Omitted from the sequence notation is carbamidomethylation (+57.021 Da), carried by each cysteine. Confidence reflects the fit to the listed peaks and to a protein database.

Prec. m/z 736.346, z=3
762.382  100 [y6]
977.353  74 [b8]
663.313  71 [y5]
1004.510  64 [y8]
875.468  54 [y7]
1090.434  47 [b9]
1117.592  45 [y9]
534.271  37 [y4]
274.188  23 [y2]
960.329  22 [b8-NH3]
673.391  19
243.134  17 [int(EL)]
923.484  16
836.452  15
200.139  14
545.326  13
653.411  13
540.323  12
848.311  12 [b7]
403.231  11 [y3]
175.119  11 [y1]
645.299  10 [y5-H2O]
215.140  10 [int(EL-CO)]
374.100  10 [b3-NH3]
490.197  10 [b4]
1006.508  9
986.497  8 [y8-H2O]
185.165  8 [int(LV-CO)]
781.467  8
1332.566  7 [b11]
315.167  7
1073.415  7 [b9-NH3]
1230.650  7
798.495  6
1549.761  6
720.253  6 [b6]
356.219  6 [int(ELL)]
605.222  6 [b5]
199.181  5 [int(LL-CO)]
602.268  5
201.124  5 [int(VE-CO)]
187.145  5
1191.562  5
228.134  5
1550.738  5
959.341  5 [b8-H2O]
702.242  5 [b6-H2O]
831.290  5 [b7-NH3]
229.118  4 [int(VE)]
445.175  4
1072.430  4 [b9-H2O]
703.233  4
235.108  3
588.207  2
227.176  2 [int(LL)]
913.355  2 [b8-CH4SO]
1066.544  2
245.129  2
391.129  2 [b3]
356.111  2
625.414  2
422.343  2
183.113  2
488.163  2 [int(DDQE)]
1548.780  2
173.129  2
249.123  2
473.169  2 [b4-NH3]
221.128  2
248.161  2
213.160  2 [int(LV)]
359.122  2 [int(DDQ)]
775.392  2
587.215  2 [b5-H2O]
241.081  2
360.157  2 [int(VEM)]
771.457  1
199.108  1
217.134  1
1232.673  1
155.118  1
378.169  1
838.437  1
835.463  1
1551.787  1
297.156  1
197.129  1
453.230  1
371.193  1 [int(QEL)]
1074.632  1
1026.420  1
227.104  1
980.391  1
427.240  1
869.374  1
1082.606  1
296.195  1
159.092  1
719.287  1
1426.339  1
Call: QDM[+15.9949]VDDQELLELVEMEVR (confidence 0.99)
Modified residues: oxidation on M3
Theoretical neutral mass: 2206.0134 Da
Matched intensity: 75%
Bonds covered: 15 of 17
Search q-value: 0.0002
Protein match: Elongation factor Tu (tuf, P56003)
Protein's organism: Helicobacter pylori
Measured neutral mass: 2206.016 Da

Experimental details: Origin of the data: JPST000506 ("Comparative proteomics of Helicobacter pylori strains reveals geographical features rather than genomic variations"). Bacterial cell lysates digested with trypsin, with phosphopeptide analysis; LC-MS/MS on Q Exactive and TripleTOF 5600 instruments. Sample details: organism: Helicobacter pylori. Proteins were proteolysed with trypsin.